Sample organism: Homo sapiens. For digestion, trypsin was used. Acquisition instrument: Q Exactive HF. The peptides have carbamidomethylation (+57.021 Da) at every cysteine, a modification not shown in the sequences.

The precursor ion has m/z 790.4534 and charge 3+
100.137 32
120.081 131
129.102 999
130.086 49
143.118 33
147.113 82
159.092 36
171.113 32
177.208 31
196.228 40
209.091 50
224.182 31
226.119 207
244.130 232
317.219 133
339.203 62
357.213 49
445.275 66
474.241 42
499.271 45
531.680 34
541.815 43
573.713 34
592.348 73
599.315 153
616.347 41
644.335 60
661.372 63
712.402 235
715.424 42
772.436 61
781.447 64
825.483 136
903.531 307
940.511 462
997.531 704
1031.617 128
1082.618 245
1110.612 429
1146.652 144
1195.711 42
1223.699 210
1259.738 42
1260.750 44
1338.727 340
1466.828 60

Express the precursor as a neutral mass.
With 1.00728 as the proton mass, (m/z − 1.00728) × 3 = 2368.338 Da.

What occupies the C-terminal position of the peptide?
Lysine, i.e. K.

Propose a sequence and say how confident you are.
IRAEELLDGILDKIPTFQGLK, very strong

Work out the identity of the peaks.
* 147.113 = y1
* 317.219 = y3
* 445.275 = y4
* 592.348 = y5
* 903.531 = y8
* 1031.617 = y9
* 1146.652 = y10
* 1259.738 = y11
* 715.424 = y13^2
* 599.315 = b5
* 712.402 = b6
* 825.483 = b7
* 940.511 = b8
* 997.531 = b9
* 499.271 = b9^2
* 1110.612 = b10
* 1223.699 = b11
* 1338.727 = b12
* 1466.828 = b13
* 129.102 = y1-18
* 130.086 = y1-17
* 772.436 = y7-18
* 781.447 = b14-18^2
* 1082.618 = a10
* 1195.711 = a11
* 143.118 = int. GI-28
* 171.113 = int. GI
* 244.130 = int. DK
* 357.213 = int. LDK
* 120.081 = F immonium
* 1260.750 = y11 M+1

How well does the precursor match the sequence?
That is an error of +0.7 ppm, since the calculated m/z is 790.4528.